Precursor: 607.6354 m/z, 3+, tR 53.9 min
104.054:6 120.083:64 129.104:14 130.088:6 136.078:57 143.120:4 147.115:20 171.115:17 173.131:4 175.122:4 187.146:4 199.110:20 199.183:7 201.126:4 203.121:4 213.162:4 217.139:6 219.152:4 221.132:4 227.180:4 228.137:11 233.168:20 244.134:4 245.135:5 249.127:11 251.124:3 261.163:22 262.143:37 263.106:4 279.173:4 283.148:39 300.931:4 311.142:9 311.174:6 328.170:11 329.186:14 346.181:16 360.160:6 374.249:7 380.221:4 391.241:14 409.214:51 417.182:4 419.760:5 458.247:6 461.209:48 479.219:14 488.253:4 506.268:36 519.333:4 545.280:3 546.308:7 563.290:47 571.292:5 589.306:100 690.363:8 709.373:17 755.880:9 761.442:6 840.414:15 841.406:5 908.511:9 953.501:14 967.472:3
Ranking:
1) YFMN(+0.98)ENLFNQKPFK (prob. 0.45)
2) YFMNEN(+0.98)LFNQKPFK (prob. 0.40)
3) other (prob. 0.15)
Protein: Glucosamine-6-phosphate deaminase (nagB, A0A2R7ZXV2)
Taxon: Carnobacterium divergens
Neutral mass: 1819.884 Da
Ion assignments (top candidate): 147.115: y1, 391.241: y3, 519.333: y4, 761.442: y6, 908.511: y7, 690.363: y11++, 755.880: y12++, 311.142: b2, 129.104: y1-H2O, 130.088: y1-NH3, 283.148: a2, 104.054: Imm-M, 120.083: Imm-F, 136.078: Imm-Y

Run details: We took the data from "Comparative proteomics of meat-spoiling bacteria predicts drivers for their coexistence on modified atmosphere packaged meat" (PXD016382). Sample conditions: material: bacterial cells; medium: meat simulation medium; time: exponential growth phase. enzyme=trypsin. Spectra from Q Exactive HF-X, fragmentation method HCD.